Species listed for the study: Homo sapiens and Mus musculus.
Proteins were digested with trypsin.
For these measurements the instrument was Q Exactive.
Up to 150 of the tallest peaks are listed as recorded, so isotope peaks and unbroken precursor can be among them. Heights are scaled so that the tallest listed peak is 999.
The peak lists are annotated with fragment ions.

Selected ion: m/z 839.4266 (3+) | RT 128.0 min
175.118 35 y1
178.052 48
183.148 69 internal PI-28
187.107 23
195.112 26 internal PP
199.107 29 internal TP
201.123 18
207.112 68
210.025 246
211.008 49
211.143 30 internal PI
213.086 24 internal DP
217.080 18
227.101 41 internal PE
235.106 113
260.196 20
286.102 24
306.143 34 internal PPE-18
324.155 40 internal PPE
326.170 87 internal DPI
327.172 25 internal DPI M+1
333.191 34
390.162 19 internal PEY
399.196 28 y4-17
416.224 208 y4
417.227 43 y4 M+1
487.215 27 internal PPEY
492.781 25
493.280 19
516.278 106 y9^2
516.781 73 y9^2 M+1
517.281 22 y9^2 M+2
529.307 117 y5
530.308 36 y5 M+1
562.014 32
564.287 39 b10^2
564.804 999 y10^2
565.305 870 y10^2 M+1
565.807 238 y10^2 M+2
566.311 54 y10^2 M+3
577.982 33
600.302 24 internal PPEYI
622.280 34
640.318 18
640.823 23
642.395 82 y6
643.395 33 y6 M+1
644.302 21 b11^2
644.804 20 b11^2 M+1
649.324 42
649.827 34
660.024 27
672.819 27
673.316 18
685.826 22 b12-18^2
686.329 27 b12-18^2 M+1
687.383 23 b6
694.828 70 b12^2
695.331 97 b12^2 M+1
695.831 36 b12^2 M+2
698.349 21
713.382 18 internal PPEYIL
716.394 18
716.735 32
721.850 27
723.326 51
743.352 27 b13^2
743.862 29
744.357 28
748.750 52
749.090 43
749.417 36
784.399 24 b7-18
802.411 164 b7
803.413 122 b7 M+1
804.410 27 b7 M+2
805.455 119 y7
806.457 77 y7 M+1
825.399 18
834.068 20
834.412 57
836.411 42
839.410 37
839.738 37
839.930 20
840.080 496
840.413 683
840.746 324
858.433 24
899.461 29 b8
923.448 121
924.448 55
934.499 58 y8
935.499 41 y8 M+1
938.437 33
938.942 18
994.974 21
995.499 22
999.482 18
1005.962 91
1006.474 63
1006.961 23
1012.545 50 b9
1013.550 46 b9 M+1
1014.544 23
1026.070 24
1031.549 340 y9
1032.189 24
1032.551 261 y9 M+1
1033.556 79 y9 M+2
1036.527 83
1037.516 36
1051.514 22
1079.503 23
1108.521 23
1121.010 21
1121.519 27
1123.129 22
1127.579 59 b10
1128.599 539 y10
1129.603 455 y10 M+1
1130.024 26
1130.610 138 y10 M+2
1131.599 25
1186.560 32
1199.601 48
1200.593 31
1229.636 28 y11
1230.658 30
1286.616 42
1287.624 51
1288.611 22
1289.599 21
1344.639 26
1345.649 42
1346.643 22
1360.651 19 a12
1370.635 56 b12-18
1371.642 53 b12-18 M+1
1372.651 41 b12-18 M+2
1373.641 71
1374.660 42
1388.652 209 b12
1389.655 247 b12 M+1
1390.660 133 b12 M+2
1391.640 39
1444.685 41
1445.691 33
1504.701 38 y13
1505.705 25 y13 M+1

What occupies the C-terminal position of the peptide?
That is arginine (R).

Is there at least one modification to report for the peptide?
Yes, list carbamidomethylation on C11.

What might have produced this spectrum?
KKGLEMDPIDC(cam)TPPEYILPGSR
Confidence in the match: 0.99

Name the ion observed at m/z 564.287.
Assignment for m/z 564.287: b10^2, i.e. the first 10 residues (KKGLEMDPID), charge 2+.

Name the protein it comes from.
Clustered mitochondria protein homolog (CLUH, O75153, Homo sapiens), residues 174 to 195 (shared; other genes: 1).

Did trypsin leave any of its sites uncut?
Yes; the enzyme missed 2, after K1 and K2.